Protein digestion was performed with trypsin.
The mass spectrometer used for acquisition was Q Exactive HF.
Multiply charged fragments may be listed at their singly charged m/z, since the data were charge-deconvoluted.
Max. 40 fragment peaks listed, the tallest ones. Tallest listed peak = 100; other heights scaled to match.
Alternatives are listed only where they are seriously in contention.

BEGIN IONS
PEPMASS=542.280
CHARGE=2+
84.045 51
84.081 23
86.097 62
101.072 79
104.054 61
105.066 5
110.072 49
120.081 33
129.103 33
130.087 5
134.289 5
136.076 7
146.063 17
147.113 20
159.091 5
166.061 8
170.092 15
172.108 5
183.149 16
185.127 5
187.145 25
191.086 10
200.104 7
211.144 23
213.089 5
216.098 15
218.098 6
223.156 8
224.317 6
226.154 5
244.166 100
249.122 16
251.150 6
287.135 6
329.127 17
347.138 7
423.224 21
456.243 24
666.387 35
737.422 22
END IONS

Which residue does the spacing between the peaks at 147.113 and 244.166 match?
Gap 97.053: proline (P), residue mass 97.053.

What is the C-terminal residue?
The residue is lysine (K).

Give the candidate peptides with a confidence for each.
MSQAPLPDPK
ID confidence: confident

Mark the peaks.
Q-NH3 immonium = 84.05, K-NH3 immonium = 84.08, L/I immonium = 86.10, Q immonium = 101.07, M immonium = 104.05, y1-H2O = 129.10, y1-NH3 = 130.09, y1 = 147.11, int. QA-CO = 172.11, int. PL-CO = 183.15, a2 = 191.09, int. QA = 200.10, int. PL = 211.14, int. PD = 213.09, int. SQ = 216.10, y2-H2O = 226.15, y2 = 244.17, int. SQA = 287.14, b3-H2O = 329.13, b3 = 347.14, int. PLPD = 423.22, y4 = 456.24, y6 = 666.39, y7 = 737.42

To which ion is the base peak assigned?
The peak at m/z 244.166 belongs to y2, i.e. the last 2 residues (PK), charge 1+.

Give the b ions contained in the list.
b3.

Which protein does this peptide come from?
Elongation of fatty acids protein (SMACR_06641, A0A8S8ZIG4), residues 305 to 314.

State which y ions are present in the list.
y1, y2, y4, y6 and y7.